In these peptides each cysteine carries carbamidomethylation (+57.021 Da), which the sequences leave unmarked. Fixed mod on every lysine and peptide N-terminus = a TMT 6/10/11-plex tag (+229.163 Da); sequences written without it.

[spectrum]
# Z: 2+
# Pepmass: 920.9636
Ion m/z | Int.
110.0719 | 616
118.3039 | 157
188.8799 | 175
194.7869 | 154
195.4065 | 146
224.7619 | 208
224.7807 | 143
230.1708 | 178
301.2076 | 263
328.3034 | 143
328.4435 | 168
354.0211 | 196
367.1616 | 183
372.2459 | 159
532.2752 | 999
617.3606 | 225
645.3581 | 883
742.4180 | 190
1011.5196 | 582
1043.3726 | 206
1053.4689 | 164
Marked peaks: imm. H 110.0719, cleaved tag 230.1708, b_1 301.2076, PPGD internal 367.1616, b_2 372.2459, b_3 532.2752, b_4 645.3581, b_5 742.4180, b_8 1011.5196
ID: AACLPPGDHNALYVN
How sure: 85%
Could also be: something else (15%)
Calculated monoisotopic mass: 1839.9141 Da
Mass error: -0.8 ppm
Cleavages seen: 6 of 14
Termini: one end was not made by the enzyme
Order not fixed by the main ion series: P6-D8, H9-N15

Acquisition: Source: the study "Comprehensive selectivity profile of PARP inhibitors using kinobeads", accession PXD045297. Species: Homo sapiens. Recorded for this sample: material: lysate mix of HEK293, K-562, HepG2 cells and placenta; method: kinobeads pull-down, TMT labelled. Proteolytic enzyme: trypsin.